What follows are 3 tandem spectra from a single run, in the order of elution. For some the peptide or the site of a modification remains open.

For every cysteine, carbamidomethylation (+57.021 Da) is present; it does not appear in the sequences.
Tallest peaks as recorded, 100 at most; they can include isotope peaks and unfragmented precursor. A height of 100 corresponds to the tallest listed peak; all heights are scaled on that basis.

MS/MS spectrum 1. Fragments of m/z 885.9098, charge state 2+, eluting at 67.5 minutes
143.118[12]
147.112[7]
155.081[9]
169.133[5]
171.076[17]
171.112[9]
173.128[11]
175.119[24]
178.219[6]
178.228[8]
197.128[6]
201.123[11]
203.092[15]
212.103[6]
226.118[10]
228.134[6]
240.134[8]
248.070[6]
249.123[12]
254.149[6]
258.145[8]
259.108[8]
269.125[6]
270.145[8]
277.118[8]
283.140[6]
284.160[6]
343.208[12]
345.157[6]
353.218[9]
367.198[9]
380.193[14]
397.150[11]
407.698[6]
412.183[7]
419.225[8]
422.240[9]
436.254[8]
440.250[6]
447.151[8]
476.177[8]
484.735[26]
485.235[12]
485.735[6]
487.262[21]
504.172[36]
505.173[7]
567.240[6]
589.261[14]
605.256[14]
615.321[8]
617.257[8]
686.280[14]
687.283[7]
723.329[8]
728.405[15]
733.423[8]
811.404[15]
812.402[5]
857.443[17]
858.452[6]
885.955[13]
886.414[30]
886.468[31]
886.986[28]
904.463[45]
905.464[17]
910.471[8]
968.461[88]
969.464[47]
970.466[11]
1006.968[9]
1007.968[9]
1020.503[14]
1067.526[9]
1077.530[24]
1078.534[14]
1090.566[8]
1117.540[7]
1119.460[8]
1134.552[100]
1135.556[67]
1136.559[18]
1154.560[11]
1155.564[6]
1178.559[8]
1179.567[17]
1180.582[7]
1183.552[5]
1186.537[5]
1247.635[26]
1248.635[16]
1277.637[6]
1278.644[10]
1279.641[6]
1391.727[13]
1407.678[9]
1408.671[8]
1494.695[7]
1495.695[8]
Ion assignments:
175.119	y1 +R
343.208	y3 +PA
487.262	y5 +GS
615.321	y6 +Q
728.405	y7 +L
857.443	y8 +E
1020.503	y9 +Y
1077.530	y10 +G
1134.552	y11 +G
1247.635	y12 +I
1407.678	y13 +C
1494.695	y14 +S
277.118	b2 +EF
259.108	b2-H2O
249.123	a2
228.134	IGG internal
858.452	y8 13C
1078.534	y10 13C
1135.556	y11 13C
1136.559	y11 13C2
1248.635	y12 13C
1408.671	y13 13C
1495.695	y14 13C
Possible sequences:
* EFSCIGGYELQGSPAR (99%)
Modifications: only the fixed ones; Elemental formula: C76H115N21O26S; Share of listed intensity explained: 32%; Peptide ends: one end was not made by the enzyme

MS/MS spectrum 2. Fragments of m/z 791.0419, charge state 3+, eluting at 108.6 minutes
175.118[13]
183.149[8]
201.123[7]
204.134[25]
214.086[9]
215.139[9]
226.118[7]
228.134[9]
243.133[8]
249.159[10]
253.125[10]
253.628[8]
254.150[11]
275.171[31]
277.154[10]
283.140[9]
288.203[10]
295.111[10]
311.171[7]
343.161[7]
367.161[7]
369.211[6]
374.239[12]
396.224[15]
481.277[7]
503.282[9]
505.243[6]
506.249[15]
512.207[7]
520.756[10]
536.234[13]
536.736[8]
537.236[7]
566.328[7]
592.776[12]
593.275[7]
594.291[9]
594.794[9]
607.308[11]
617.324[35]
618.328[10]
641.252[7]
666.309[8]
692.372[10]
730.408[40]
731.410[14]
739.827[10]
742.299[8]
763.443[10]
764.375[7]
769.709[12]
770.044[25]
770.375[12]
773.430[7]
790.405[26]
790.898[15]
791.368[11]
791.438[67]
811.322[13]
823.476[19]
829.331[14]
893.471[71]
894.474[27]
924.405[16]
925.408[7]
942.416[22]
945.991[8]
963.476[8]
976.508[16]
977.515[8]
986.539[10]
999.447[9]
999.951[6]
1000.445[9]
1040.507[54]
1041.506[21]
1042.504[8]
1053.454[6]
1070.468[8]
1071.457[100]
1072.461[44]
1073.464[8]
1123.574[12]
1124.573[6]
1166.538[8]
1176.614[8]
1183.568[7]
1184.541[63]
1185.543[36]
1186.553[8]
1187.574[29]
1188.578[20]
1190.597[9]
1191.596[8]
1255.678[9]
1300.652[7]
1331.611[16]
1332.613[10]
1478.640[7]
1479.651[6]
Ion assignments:
204.134	y2 +GK
275.171	y3 +A
374.239	y4 +V
503.282	y5 +E
617.324	y6 +N
730.408	y7 +L
893.471	y8 +Y
1040.507	y9 +M[Oxidation]
520.756	y9^2+
1187.574	y10 +F
594.291	y10^2+
1300.652	y11 +L
512.207	b5
641.252	b6 +Q[Deamidated]
742.299	b7 +T
829.331	b8 +S
942.416	b9 +L
1071.457	b10 +E
536.234	b10^2+
1184.541	b11 +L
592.776	b11^2+
1331.611	b12 +F
666.309	b12^2+
1478.640	b13 +M[Oxidation]
739.827	b13^2+
999.447	b17^2+
976.508	y9-CH4SO
1123.574	y10-CH4SO
811.322	b8-H2O
924.405	b9-H2O
1053.454	b10-H2O
1166.538	b11-H2O
769.709	parent-CH4SO^3+
201.123	SL internal
215.139	LE-CO internal
228.134	LN internal
243.133	LE internal
249.159	YL-CO internal
277.154	YL internal
295.111	FM[Oxidation] internal
343.161	NEV internal
537.236	ELFM[Oxidation] internal
536.736	b10^2+ 13C
593.275	b11^2+ 13C
594.794	y10^2+ 13C
618.328	y6 13C
731.410	y7 13C
770.044	parent-CH4SO^3+ 13C
770.375	parent-CH4SO^3+ 13C2
894.474	y8 13C
925.408	b9-H2O 13C
977.515	y9-CH4SO 13C
999.951	b17^2+ 13C
1000.445	b17^2+ 13C2
1041.506	y9 13C
1042.504	y9 13C2
1072.461	b10 13C
1073.464	b10 13C2
1124.573	y10-CH4SO 13C
1185.543	b11 13C
1186.553	b11 13C2
1188.578	y10 13C
1332.613	b12 13C
1479.651	b13 13C
Possible sequences:
* DGTTHQ[Deamidated]TSLELFM[Oxidation]YLNEVAGK (98%)
Modifications: deamidation on Q6 and oxidation on M13; Elemental formula: C103H159N25O37S; Share of listed intensity explained: 73%

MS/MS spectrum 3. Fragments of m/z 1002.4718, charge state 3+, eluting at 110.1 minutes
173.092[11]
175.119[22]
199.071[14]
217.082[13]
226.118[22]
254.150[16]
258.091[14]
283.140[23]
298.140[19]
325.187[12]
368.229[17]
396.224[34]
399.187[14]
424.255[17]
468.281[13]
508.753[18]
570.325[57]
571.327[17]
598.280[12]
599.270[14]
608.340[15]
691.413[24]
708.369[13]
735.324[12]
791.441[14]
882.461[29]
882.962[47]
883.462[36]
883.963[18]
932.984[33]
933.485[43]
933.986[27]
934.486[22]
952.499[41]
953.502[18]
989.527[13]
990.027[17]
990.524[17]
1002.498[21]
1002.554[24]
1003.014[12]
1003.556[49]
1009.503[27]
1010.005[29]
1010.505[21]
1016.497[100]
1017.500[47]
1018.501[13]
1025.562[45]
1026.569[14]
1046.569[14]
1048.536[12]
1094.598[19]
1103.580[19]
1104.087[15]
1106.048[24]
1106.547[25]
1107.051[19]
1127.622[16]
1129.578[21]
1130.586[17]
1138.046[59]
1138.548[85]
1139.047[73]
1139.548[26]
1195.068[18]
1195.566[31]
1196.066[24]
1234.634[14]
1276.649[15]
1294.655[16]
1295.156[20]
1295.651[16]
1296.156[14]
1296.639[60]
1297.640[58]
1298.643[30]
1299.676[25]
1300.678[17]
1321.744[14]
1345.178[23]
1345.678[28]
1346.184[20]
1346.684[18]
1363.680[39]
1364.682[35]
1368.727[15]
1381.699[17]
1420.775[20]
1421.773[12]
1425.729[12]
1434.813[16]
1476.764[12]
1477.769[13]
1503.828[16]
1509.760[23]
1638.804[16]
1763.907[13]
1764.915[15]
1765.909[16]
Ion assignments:
175.119	y1 +R
226.118	y3^2+ +FE
735.324	y5 +HM[Oxidation]
1016.497	y8 +PLA
508.753	y8^2+
1129.578	y9 +L
1276.649	y10 +F
1363.680	y11 +S
1476.764	y12 +I
1009.503	y17^2+
1138.046	y19^2+ +PC
1195.068	y20^2+ +N
173.092	b2 +AT
952.499	y8-CH4SO
1299.676	y11-CH4SO
1106.048	y19-CH4SO^2+
599.270	b6-H2O
1195.566	b22-H2O^2+
953.502	y8-CH4SO 13C
1010.005	y17^2+ 13C
1010.505	y17^2+ 13C2
1017.500	y8 13C
1018.501	y8 13C2
1106.547	y19-CH4SO^2+ 13C
1107.051	y19-CH4SO^2+ 13C2
1130.586	y9 13C
1138.548	y19^2+ 13C
1139.047	y19^2+ 13C2
1139.548	y19^2+ 13C3
1196.066	b22-H2O^2+ 13C
1300.678	y11-CH4SO 13C
1364.682	y11 13C
1477.769	y12 13C
Possible sequences:
* ATEN[Deamidated]TVNPCPDDTLISFLPLAHM[Oxidation]FER (60%)
* ATENTVN[Deamidated]PCPDDTLISFLPLAHM[Oxidation]FER (35%)

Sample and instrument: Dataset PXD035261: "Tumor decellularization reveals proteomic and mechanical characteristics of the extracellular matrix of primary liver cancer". The sample was prepared from Homo sapiens. The study characterizes the extracellular matrix of primary liver cancers (hepatocellular carcinoma and cholangiocarcinoma) by decellularizing tumor and adjacent liver tissue and profiling the matrix proteome, alongside mechanical testing. Tumor and adjacent non-tumor matrix scaffolds from patients were analyzed by label-free proteomics, some with repeat injections. Protein cleavage by trypsin. Note that the data were acquired on Orbitrap Fusion Lumos with HCD fragmentation.